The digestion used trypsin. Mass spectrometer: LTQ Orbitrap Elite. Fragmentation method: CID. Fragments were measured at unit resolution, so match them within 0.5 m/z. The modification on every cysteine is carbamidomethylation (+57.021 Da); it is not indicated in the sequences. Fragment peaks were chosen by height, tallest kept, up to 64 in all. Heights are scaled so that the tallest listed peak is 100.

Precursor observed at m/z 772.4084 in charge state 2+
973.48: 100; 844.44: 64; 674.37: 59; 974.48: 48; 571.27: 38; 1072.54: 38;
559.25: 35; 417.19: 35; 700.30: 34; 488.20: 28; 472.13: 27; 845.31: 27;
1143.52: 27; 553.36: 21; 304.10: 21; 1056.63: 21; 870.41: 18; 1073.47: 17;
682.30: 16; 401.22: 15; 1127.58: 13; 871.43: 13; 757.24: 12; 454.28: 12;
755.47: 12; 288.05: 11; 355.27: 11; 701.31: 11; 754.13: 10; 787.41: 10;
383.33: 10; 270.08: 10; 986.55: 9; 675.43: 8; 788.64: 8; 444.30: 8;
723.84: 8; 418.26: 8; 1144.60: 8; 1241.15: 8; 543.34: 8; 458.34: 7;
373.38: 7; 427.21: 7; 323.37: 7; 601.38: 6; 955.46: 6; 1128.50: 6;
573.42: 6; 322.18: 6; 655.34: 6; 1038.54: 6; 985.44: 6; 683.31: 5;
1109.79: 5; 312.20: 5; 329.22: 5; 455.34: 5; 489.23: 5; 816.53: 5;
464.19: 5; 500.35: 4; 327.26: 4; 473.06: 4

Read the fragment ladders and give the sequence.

In neutral form, the 2+ precursor at m/z 772.4084 has a mass of 1542.802 Da.

y-ion ladder, read starting at the C-terminus, from H2O plus a proton (19.018):
y2 304.10: +285.08 = a gap that fits E + R, or V + W (order open)
y3 417.19: +113.09 = L/I
y4 488.20: +71.01 = A
y5 559.25: +71.05 = A
y6 674.37: +115.12 = D
y7 787.41: +113.04 = L/I
y8 844.44: +57.03 = G
y9 973.48: +129.04 = E
y10 1072.54: +99.06 = V
y11 1143.52: +70.98 = A
Final y -> MH+: 400.29 = an open gap

b ions: N-terminus first, starting mass one proton (1.007):
b? 288.05: +287.04 = a gap that fits M + R, or T + W (order open)
b? 401.22: +113.17 = L/I
b? 472.13: +70.91 = A
b? 571.27: +99.14 = V
b? 700.30: +129.03 = E
b? 757.24: +56.94 = G
b? 870.41: +113.17 = L/I
b? 985.44: +115.03 = D
b? 1056.63: +71.19 = A
b? 1127.58: +70.95 = A
The whole peptide (MH+ - H2O) lies 398.22 above the last b ion, matching an open gap

What the steps support is [287.04]LAVEGLDAAL[285.08]; they leave the rest open. Mass does not tell L from I, so L stands for either.

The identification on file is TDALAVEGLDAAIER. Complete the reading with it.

The gap of 287.04 is TDA, calculated 287.112.
The gap of 285.08 is ER, calculated 285.144.
Whole peptide: calculated 1542.789 Da, measured 1542.802.

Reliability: 99%
Identified fragments: 270.08 b3-H2O+, 288.05 b3+, 304.10 y2+, 401.22 b4+, 417.19 y3+, 418.26 y3+ isotope, 444.30 a5+, 454.28 b5-H2O+, 472.13 b5+, 473.06 b5+ isotope, 488.20 y4+, 489.23 y4+ isotope, 543.34 a6+, 553.36 b6-H2O+, 559.25 y5+, 571.27 b6+, 655.34 y13-H2O++, 674.37 y6+, 675.43 y6+ isotope, 682.30 b7-H2O+, 700.30 b7+, 701.31 b7+ isotope, 757.24 b8+, 787.41 y7+, 844.44 y8+, 845.31 y8+ isotope, 870.41 b9+, 871.43 b9+ isotope, 955.46 y9-H2O+, 973.48 y9+, 974.48 y9+ isotope, 985.44 b10+, 1038.54 b11-H2O+, 1056.63 b11+, 1072.54 y10+, 1073.47 y10+ isotope, 1127.58 b12+, 1128.50 b12+ isotope, 1143.52 y11+, 1144.60 y11+ isotope